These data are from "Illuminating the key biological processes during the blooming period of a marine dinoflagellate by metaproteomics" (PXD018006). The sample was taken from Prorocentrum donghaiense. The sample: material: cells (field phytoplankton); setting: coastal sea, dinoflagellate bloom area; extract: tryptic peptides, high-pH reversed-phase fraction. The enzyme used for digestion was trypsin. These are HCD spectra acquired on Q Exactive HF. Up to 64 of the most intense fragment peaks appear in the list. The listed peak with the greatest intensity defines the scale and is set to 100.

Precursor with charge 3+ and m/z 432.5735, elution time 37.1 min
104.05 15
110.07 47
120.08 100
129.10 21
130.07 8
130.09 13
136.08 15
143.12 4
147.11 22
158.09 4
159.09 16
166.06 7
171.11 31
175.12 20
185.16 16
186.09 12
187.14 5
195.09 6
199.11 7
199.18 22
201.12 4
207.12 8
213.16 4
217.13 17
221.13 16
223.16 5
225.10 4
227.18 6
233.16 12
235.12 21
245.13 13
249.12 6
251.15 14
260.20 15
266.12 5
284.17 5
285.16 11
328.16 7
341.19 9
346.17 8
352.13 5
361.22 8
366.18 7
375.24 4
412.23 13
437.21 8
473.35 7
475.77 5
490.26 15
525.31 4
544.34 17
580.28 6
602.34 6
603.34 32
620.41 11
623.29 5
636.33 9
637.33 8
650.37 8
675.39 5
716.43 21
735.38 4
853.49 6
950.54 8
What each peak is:
H immonium 110.07
F immonium 120.08
y(1)-NH3 158.09
a(2) 171.11
y(1) 175.12
b(2) 199.11
internal LL-CO 199.18
internal PH-CO 207.12
internal TF-CO 221.13
internal HL-CO 223.16
internal LL 227.18
internal PH 235.12
y(2)-NH3 245.13
internal TF 249.12
internal HL 251.15
b(3)-H2O 328.16
b(3) 346.17
y(3) 361.22
y(8)++ 475.77
y(4) 490.26
b(5) 580.28
y(5) 603.34
y(6) 716.43
y(7) 853.49
y(8) 950.54
Possible sequences: {"PTFPHLLEVSR": "almost certain"}
Modifications: none | Molecular formula: C60H94N16O16 | Error: -3.6 ppm | Matched intensity: 54% | Backbone bonds with an ion: 8 of 10 | Measured neutral mass: 1294.699 Da | Residues the ladder does not order: P1-T2, V9-S10